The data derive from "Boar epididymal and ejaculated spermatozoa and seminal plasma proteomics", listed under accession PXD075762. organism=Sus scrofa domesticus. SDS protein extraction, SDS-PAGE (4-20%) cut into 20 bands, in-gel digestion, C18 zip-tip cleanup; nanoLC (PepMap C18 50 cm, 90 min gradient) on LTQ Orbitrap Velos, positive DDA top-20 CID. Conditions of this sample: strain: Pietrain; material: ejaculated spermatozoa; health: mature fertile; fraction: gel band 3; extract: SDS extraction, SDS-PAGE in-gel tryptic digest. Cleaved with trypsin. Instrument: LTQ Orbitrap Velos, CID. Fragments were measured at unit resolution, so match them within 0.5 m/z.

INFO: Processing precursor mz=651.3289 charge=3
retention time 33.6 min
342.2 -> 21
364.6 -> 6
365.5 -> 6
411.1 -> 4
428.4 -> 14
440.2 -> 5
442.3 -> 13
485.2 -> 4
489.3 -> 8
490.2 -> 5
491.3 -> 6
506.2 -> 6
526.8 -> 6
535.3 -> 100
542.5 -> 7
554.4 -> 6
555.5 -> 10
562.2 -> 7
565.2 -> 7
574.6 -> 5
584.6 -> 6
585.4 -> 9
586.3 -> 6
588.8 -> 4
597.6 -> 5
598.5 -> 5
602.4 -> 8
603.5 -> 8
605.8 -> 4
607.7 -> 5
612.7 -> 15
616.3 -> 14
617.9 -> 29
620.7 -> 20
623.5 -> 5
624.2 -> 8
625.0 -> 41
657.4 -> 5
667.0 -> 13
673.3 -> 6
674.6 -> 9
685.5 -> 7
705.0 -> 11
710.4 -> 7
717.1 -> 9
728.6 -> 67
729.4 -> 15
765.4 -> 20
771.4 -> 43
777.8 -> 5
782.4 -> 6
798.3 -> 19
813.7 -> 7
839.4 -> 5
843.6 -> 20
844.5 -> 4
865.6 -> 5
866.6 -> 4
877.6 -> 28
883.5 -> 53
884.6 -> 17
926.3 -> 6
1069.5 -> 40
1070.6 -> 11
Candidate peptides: {"TPAEKEQVPEDPAENLGK": 0.90}
Elemental formula: C83H134N22O32
Precursor mass error: +5.8 ppm
Backbone bonds with an ion: 5 of 17
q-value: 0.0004
Taxon: Sus scrofa
Observed mass: 1950.965 Da
Order not shown by the fragments: A3-V8, P9-E10, P12-K18
Fragment ions:
mz,ion
728.6,y_7
843.6,y_8
1069.5,y_10
535.3,y_10²⁺
877.6,y_16²⁺
617.9,y_17³⁺
883.5,b_8
442.3,b_8²⁺
555.5,b_10²⁺
612.7,b_11²⁺
542.5,y_5-H2O
865.6,b_8-H2O
729.4,y_7 iso1
844.5,y_8 iso1
884.6,b_8 iso1
1070.6,y_10 iso1